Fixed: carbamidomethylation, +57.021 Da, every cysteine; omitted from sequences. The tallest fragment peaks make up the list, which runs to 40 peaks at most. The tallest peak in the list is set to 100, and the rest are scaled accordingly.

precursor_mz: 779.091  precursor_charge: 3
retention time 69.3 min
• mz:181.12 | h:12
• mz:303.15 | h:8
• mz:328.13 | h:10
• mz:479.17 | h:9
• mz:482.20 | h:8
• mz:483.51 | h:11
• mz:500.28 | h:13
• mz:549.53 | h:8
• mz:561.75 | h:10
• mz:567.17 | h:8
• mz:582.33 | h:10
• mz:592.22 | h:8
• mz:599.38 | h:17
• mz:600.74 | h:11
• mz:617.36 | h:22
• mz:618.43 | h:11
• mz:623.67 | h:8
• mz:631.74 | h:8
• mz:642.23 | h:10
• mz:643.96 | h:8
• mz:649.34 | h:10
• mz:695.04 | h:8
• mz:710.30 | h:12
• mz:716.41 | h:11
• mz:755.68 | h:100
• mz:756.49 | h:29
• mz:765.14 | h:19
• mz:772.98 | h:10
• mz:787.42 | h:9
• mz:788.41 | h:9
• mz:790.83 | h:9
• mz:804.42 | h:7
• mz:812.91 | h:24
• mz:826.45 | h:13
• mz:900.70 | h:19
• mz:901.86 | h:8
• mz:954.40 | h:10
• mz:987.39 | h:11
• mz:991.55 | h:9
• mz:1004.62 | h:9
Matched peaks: 303.15 -> y2; 617.36 -> y6; 716.41 -> y7; 787.42 -> y8; 900.70 -> y9; 755.68 -> y15(2+); 812.91 -> y16(2+); 954.40 -> y19(2+); 1004.62 -> y20(2+); 181.12 -> b1; 328.13 -> b2; 500.28 -> b4; 826.45 -> b7; 482.20 -> b4-H2O; 599.38 -> b5 or y6-H2O; 901.86 -> y9 isotope
Possible sequences:
- [+43.0058]-HFTAVINPPQSSILAVGAGEKR (prob. 0.85)
Share of listed intensity explained: 54%
Backbone bonds with an ion: 11 of 21
Order not fixed by the main ion series: V5-I6, P8-I13, G17-E20, K21-R22

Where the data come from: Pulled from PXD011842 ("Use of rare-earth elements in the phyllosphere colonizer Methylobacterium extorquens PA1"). The sample originates from Methylorubrum extorquens PA1. The sample: strain: PA1; material: bacterial cells; setting: in planta (Arabidopsis thaliana phyllosphere). Proteins were cut into peptides with trypsin. Note that the data were acquired on Orbitrap Fusion with HCD fragmentation. Fragment m/z values are accurate only to about 0.5.